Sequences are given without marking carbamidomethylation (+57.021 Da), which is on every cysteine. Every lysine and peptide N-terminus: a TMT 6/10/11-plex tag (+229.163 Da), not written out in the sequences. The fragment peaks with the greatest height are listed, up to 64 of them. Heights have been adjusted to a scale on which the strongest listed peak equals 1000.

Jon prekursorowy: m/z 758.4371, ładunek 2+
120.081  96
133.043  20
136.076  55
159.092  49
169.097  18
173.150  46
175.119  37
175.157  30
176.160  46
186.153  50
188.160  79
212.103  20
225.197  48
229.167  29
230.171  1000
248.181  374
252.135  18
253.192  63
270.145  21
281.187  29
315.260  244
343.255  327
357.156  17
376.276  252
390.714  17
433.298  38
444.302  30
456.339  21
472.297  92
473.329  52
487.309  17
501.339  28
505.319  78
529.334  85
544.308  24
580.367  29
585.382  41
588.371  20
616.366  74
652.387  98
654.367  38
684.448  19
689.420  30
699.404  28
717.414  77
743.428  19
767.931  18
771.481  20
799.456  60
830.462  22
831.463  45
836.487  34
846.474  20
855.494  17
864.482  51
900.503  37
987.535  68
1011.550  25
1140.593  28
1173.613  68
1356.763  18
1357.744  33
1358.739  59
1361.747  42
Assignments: [(120.081, "imm F"), (159.092, "imm W"), (230.171, "whole tag"), (315.260, "a1"), (343.255, "b1"), (376.276, "y1"), (487.309, "y2-18"), (501.339, "a2"), (505.319, "y2"), (529.334, "b2"), (588.371, "a3"), (616.366, "b3"), (652.387, "y3"), (689.420, "a4"), (699.404, "b4-18"), (717.414, "b4"), (799.456, "y4"), (836.487, "a5"), (846.474, "b5-18"), (864.482, "b5"), (900.503, "y5"), (987.535, "y6"), (1011.550, "b6"), (1140.593, "b7"), (1173.613, "y7")]
Plausible peptides:
1) LWSTFFEK | confident, 99%
Mods: only the fixed ones; Molecular formula: C69[13C]8H112N12[15N]2O17; Theoretical neutral mass: 1514.8539 Da; Cleavages seen: 7 of 7; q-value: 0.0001; Source protein: aldose reductase (Akr1b10, Q8BIV6); Protein's organism: Mus musculus; Residues the ladder does not order: none
Apparently also in the isolation window: LELVSYFGK, charge 2, m/z 757.46; its peaks: y2 433.298, b2 472.297, y3 580.367, b3 585.382, b4 684.448, y4 743.428, b5 771.481, y5 830.462

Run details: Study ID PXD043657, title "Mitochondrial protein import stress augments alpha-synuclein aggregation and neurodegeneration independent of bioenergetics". Organism of origin: Mus musculus. The sample: material: spinal cord, Triton X-100 insoluble fraction; extract: 0.5% Triton X-100 insoluble fraction. Protein cleavage by trypsin. Measured on Orbitrap Fusion Lumos.